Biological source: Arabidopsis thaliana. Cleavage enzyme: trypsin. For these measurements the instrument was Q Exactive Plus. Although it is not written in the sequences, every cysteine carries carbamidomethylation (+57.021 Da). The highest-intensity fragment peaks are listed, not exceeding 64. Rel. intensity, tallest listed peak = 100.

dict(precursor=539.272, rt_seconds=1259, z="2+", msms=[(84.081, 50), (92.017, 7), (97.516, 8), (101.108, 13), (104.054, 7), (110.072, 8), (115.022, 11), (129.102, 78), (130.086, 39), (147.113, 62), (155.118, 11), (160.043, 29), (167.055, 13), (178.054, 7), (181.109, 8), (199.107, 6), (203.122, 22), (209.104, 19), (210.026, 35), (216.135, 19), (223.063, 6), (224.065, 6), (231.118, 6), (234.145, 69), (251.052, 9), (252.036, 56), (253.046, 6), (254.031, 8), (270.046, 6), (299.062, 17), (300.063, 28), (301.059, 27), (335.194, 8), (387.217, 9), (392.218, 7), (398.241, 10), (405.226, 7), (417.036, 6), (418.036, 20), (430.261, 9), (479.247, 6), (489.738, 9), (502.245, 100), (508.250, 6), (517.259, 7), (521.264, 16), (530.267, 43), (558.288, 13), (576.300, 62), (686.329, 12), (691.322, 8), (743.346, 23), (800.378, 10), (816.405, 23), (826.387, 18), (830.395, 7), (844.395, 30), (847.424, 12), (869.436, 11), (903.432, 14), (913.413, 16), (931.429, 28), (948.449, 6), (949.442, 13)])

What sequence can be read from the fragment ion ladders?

The precursor, m/z 539.272 with charge state 2+, has neutral mass 1076.529 Da.

y series | from C-terminus | start H2O + H+ (19.018):
y1 147.113: +128.095 = K
y2 234.145: +87.032 = S
y3 335.194: +101.049 = T
y4 392.218: +57.024 = G
y5 479.247: +87.029 = S
y6 576.300: +97.053 = P
y7 691.322: +115.022 = D
y8 847.424: +156.102 = R
MH+ exceeds the last y ion by 230.11, corresponding to perhaps M + V (order unknown)

b series, reading in from the N-terminus, initial value a proton (1.007):
b2 231.118: +230.111 = perhaps M + V (order unknown)
b3 387.217: +156.099 = R
b4 502.245: +115.028 = D
b6 686.329: +184.084 = perhaps P + S (order unknown)
b7 743.346: +57.017 = G
b8 844.395: +101.049 = T
b9 931.429: +87.034 = S
What is left from the last b ion to MH+ less water: 128.10 = K

Result: <gap 230.111>RDPSGTSK, incomplete where a mass is shown.

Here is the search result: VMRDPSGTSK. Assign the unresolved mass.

VM weighs 230.109, for the gap of 230.111.
Total: 1076.528 Da calculated, 1076.529 Da from the precursor.

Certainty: 99%
Marked peaks: b(4) = 502.245, y(1)-H2O = 129.102, y(2) = 234.145, y(6) = 576.300, y(1) = 147.113, imm K-NH3 = 84.081, prec-H2O++ = 530.267, y(1)-NH3 = 130.086, b(8) = 844.395, b(9) = 931.429, b(7) = 743.346, a(8) = 816.405, a(2) = 203.122, y(2)-H2O = 216.135, b(8)-H2O = 826.387, b(9)-H2O = 913.413, a(9) = 903.432, y(6)-H2O = 558.288, imm K = 101.108, y(8) = 847.424, b(6) = 686.329, b(3) = 387.217, y(9)++ = 489.738, y(7) = 691.322, y(3) = 335.194, imm M = 104.054, y(8)-NH3 = 830.395, y(4) = 392.218, y(5) = 479.247, b(2) = 231.118